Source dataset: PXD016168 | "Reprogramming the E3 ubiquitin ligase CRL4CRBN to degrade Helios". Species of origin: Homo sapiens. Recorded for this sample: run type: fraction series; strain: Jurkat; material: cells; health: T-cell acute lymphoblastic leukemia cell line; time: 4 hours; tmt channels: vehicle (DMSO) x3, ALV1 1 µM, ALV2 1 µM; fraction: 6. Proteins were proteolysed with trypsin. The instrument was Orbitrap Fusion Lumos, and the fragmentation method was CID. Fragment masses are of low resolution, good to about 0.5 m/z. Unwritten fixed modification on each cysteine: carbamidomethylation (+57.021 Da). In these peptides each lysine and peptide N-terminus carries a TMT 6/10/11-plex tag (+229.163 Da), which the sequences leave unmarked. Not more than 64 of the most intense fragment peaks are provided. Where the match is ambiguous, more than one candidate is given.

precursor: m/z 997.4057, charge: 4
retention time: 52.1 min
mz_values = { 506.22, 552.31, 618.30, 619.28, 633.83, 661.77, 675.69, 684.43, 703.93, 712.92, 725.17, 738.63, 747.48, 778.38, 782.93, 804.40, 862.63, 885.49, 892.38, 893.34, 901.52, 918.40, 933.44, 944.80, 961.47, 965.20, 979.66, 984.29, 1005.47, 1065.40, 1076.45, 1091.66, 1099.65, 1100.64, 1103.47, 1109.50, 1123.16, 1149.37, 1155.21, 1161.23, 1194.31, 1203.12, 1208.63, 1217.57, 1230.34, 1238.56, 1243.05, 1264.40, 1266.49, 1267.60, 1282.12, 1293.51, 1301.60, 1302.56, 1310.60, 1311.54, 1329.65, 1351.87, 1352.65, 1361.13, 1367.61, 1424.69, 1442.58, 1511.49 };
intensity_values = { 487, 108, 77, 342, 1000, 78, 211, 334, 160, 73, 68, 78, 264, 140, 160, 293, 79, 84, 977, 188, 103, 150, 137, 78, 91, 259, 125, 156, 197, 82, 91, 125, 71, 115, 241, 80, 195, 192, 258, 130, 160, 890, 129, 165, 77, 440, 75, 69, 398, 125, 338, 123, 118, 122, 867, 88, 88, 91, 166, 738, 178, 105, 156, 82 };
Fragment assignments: 506.22 -> y4+; 619.28 -> y5+ +I; 747.48 -> y6+ +Q; 804.40 -> y7+ +G; 918.40 -> y8+ +N; 1005.47 -> y9+ +S; 1076.45 -> y10+ +A; 885.49 -> y16++; 1065.40 -> y19++ +CSL; 1123.16 -> y20++ +D; 1203.12 -> y21++ +C; 1238.56 -> y22++ +A; 1282.12 -> y23++ +S; 1310.60 -> y24++ +G; 1361.13 -> y25++ +T; 1442.58 -> y26++ +Y; 618.30 -> b3+ +VCE; 778.38 -> b4+ +C; 892.38 -> b5+ +N; 1103.47 -> b7+ +PN; 1266.49 -> b8+ +Y; 633.83 -> b8++; 1367.61 -> b9+ +T; 684.43 -> b9++; 1424.69 -> b10+ +G; 712.92 -> b10++; 1109.50 -> b17++; 1217.57 -> b19++ +DT; 1301.60 -> y24-H2O++; 1100.64 -> b17-H2O++; 1208.63 -> b19-H2O++; 961.47 -> a6+; 893.34 -> b5+ M+1; 1267.60 -> b8+ M+1
Best hit: VCECNPNYTGSACDCSLDTSTCEASNGQICNGR
Confidence in the match: 99%
Next best: nothing close
PTMs: only the fixed ones; Calculated monoisotopic mass: 3985.5903 Da; Precursor mass error: +0.9 ppm; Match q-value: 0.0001; From protein: Integrin beta-1 (ITGB1, P05556); Location: 578-610